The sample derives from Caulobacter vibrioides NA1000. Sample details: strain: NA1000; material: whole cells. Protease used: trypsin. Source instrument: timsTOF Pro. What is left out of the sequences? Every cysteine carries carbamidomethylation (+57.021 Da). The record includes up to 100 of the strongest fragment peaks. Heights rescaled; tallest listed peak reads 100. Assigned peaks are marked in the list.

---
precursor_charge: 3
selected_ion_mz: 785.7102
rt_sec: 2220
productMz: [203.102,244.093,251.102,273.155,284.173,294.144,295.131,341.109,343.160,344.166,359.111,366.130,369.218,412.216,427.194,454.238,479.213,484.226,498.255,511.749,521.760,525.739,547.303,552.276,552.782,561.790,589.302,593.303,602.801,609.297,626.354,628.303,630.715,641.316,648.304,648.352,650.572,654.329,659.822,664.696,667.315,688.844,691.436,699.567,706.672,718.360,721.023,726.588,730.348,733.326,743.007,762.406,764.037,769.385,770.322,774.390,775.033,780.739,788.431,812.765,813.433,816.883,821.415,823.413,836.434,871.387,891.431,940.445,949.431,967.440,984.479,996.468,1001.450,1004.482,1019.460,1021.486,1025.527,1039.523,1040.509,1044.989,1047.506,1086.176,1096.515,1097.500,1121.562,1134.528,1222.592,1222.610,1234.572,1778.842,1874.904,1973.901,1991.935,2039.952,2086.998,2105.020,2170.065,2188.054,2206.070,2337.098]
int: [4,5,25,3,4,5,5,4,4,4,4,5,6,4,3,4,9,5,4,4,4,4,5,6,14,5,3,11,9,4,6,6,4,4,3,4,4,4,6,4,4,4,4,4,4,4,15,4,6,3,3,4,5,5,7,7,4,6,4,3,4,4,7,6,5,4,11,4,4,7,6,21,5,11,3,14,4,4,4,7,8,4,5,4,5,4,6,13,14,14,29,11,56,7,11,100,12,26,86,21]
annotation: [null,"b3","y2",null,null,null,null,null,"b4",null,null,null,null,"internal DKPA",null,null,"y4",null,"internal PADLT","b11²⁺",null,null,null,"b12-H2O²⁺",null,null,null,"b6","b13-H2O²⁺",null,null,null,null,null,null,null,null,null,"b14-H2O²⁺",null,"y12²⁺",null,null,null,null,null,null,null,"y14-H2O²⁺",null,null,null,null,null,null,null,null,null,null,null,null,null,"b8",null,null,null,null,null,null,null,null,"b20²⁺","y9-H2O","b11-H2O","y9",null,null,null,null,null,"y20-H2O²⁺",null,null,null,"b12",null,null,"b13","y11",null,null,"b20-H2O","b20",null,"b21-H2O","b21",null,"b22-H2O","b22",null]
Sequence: DAGVIHIDGGSVTNEDKPADLTM [0.99]
Modified residues: none
Calculated mass: 2354.1060 Da
Explained intensity: 53%
Protein match: Nonspecific lipid-transfer protein (CCNA_02337, A0A0H3CBU0)
Measured neutral mass: 2354.109 Da
Cleavage: one end was not made by the enzyme